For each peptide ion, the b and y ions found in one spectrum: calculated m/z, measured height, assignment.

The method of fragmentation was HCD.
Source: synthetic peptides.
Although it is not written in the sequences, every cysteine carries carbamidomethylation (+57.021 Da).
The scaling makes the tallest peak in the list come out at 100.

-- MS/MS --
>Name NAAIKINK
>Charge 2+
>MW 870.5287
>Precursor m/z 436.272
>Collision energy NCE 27
mass/charge,Height,assignment
147.113,9.00,y1
186.087,50.00,b2
257.124,30.00,b3
261.156,13.00,y2
343.732,22.00,y6²⁺
370.208,6.00,b4
374.240,16.00,y3
379.250,37.01,y7²⁺
502.335,27.00,y4
611.388,7.00,b6
615.419,45.00,y5
686.456,100.00,y6
725.430,5.00,b7
757.493,26.00,y7

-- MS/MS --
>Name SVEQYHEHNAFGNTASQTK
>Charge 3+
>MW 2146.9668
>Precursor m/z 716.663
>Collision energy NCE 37
mass/charge,Height,assignment
147.113,25.00,y1
187.108,100.00,b2
248.160,58.98,y2
316.150,20.00,b3
376.219,15.00,y3
444.209,10.00,b4
463.251,58.98,y4
505.720,22.00,b8²⁺
534.288,32.01,y5
562.741,38.99,b9²⁺
598.260,23.00,b10²⁺
607.272,10.00,b5
635.336,23.00,y6
638.307,5.00,y12²⁺
671.794,2.00,b11²⁺
700.305,5.00,b12²⁺
702.829,2.00,y13²⁺
744.331,9.00,b6
749.379,15.00,y7
757.326,5.00,b13²⁺
771.358,14.00,y14²⁺
806.400,58.98,y8
843.369,2.00,b15²⁺
852.890,4.00,y15²⁺
873.374,11.00,b7
916.919,2.00,y16²⁺
953.469,33.01,y9
981.440,8.00,y17²⁺
1010.433,16.00,b8
1024.506,18.01,y10
1124.476,5.00,b9
1138.549,14.00,y11
1195.513,6.00,b10
1275.608,13.00,y12
1404.650,5.00,y13

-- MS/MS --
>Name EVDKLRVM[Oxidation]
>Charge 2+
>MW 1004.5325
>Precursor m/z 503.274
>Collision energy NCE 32
mass/charge,Height,assignment
166.053,16.32,y1
229.118,10.21,b2
265.122,10.21,y2
331.705,20.41,y5²⁺
344.145,3.06,b3
371.216,5.10,b6²⁺
389.218,36.74,y6²⁺
420.751,3.06,b7²⁺
421.223,31.64,y3
438.752,19.38,y7²⁺
534.307,67.33,y4
585.324,4.08,b5
662.402,32.64,y5
741.425,4.08,b6
777.429,100.00,y6
840.494,3.06,b7
876.497,3.06,y7

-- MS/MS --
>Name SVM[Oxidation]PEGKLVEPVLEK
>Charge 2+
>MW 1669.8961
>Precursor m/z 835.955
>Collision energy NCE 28
mass/charge,Height,assignment
147.113,21.00,y1
187.108,24.00,b2
276.155,20.00,y2
334.143,52.00,b3
389.239,25.00,y3
556.340,4.00,y10²⁺
585.361,50.98,y5
641.839,5.00,b12²⁺
669.387,89.99,y12²⁺
714.403,20.00,y6
742.905,77.98,y13²⁺
745.355,4.00,b7
813.472,14.00,y7
858.439,7.00,b8
926.556,24.00,y8
957.507,9.00,b9
1054.651,9.00,y9
1086.550,25.00,b10
1111.672,18.99,y10
1282.671,11.00,b12
1337.767,100.00,y12
1395.755,5.00,b13
1484.803,4.00,y13
1524.798,5.00,b14

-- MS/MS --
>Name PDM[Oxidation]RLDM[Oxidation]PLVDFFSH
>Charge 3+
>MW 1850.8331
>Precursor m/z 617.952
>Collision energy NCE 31
mass/charge,Height,assignment
156.077,100.00,y1
213.087,7.00,b2
243.109,42.99,y2
372.671,31.01,b6²⁺
376.174,2.00,y6²⁺
390.177,13.00,y3
446.189,64.01,b7²⁺
481.243,20.00,y8²⁺
494.715,18.01,b8²⁺
551.257,21.00,b9²⁺
554.760,3.00,y9²⁺
600.791,5.00,b10²⁺
629.308,2.00,b5
652.273,40.99,y5
658.305,17.00,b11²⁺
744.334,13.00,b6
751.341,54.98,y6
820.384,6.00,y13²⁺
864.425,10.00,y7
877.897,6.00,y14²⁺
891.370,30.00,b7
961.478,18.01,y8
1101.507,3.00,b9
1108.513,3.00,y9

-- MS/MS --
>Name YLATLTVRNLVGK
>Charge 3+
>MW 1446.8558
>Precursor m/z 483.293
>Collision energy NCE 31
mass/charge,Height,assignment
147.113,14.00,y1
204.134,22.00,y2
277.155,14.00,b2
303.203,5.00,y3
348.192,1.00,b3
443.777,4.00,y8²⁺
500.319,11.00,y9²⁺
530.330,2.00,y5
550.843,21.00,y10²⁺
586.362,100.00,y11²⁺
642.904,24.00,y12²⁺
686.431,3.00,y6
785.499,3.00,y7
886.547,8.00,y8
999.631,4.00,y9
1100.679,1.00,y10

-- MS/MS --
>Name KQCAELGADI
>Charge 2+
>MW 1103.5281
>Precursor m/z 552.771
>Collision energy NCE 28
mass/charge,Height,assignment
132.102,45.00,y1
247.129,100.00,y2
257.161,4.00,b2
309.139,3.00,b5²⁺
318.166,5.00,y3
365.681,3.00,b6²⁺
375.187,8.00,y4
394.192,11.00,b7²⁺
417.191,6.00,b3
429.711,5.00,b8²⁺
487.224,4.00,b9²⁺
488.229,5.00,b4
488.271,5.00,y5
617.271,34.01,b5
730.355,40.99,b6
787.377,30.00,b7
858.414,52.00,b8
973.441,68.99,b9

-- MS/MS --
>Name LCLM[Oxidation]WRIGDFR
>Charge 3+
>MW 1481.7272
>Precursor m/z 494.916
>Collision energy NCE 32
mass/charge,Height,assignment
175.119,5.00,y1
274.122,14.00,b2
322.187,100.00,y2
382.214,2.00,y6²⁺
387.206,1.00,b3
475.254,6.00,y7²⁺
494.236,2.00,y4
548.771,9.00,y8²⁺
605.313,37.99,y9²⁺
607.320,2.00,y5
685.329,41.99,y10²⁺

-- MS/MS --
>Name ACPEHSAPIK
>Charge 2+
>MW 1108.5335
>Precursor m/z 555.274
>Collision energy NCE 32
mass/charge,Height,assignment
147.113,17.00,y1
232.075,32.01,b2
326.692,5.00,y6²⁺
357.250,9.00,y3
428.287,5.00,y4
439.740,75.98,y8²⁺
515.319,11.00,y5
519.755,13.00,y9²⁺
652.378,13.00,y6
753.298,8.00,b7
781.420,8.00,y7
878.473,100.00,y8
963.435,4.00,b9

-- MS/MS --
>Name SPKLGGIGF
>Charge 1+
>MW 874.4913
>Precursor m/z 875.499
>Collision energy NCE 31
mass/charge,Height,assignment
185.092,24.00,b2
313.187,54.00,b3
426.271,81.98,b4
483.293,37.01,b5
540.314,45.00,b6
563.319,22.00,y6
653.398,100.00,b7
691.414,43.99,y7
710.420,21.00,b8
788.466,12.00,y8

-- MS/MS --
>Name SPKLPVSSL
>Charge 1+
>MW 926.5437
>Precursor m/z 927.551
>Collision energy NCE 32
mass/charge,Height,assignment
185.092,7.00,b2
306.166,6.00,y3
313.187,36.01,b3
426.271,100.00,b4
502.287,52.00,y5
523.324,4.00,b5
615.371,12.00,y6
622.392,13.00,b6
709.424,9.00,b7
743.466,9.00,y7